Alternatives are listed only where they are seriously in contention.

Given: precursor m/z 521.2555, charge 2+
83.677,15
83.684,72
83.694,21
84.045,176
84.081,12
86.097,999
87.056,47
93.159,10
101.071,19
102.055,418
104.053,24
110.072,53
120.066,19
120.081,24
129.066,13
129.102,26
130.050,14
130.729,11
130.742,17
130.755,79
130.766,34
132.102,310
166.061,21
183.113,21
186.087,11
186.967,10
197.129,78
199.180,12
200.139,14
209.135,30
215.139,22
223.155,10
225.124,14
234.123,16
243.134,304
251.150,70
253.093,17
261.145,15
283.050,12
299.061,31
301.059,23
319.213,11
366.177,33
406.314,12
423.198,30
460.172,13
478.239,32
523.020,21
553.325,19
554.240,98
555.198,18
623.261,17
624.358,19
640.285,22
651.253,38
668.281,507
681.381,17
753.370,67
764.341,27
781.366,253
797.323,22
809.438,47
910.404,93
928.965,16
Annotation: 132.102 [y1 +L], 261.145 [y2 +E], 251.150 [b2 +IH], 366.177 [b3 +D], 423.198 [b4 +G], 554.240 [b5 +M], 668.281 [b6 +N], 781.366 [b7 +L], 910.404 [b8 +E], 243.134 [y2-H2O], 651.253 [b6-NH3], 764.341 [b7-NH3], 223.155 [a2], 640.285 [a6], 753.370 [a7], 253.093 [internal-HD], 84.045 [Imm-E-H2O], 86.097 [Imm-L/I], 87.056 [Imm-N], 102.055 [Imm-E], 104.053 [Imm-M], 110.072 [Imm-H]
Suggested sequence: IHDGMNLEL
Confidence: 99%
Modified residues: none
Precursor error: +0.4 ppm
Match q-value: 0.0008

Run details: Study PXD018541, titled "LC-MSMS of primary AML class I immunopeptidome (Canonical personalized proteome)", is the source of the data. The analysed material came from Homo sapiens. Conditions of this sample: material: leukemic blasts; clinical group: acute myeloid leukemia; extract: MHC class I peptides. The peptides were not produced by a protease digestion step. Source instrument: Q Exactive HF.